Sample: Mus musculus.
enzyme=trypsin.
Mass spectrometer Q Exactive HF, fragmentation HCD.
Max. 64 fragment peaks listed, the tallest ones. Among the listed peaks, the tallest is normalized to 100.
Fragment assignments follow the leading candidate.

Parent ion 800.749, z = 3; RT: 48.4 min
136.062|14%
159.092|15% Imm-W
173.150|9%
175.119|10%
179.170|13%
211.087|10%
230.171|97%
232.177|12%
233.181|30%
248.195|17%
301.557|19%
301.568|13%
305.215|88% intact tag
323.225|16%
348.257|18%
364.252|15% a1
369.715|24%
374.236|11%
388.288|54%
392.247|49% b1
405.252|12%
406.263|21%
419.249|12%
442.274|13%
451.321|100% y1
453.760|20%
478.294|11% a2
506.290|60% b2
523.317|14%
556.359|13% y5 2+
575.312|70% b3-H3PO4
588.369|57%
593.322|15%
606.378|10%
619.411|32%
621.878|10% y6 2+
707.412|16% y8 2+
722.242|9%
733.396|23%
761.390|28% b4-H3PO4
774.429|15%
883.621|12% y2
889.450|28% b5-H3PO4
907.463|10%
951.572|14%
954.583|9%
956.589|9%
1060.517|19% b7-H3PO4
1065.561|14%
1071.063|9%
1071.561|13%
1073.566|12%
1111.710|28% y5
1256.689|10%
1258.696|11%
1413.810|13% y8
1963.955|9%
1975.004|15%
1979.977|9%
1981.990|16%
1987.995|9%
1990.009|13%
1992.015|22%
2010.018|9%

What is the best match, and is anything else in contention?
[+304.2071]-SNS[+79.9663]WQGNMGGNK[+304.2071]K[+304.2071]
Est. probability: 99%
Close rivals: none close

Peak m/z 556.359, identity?
m/z 556.359 is identified as y5 2+, representing the last 5 residues (GGNKK), charge 2+.

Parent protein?
Disintegrin and metalloproteinase domain-containing protein 22 (Adam22, Q9R1V6), residues 830 to 842.

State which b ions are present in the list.
b1 and b2.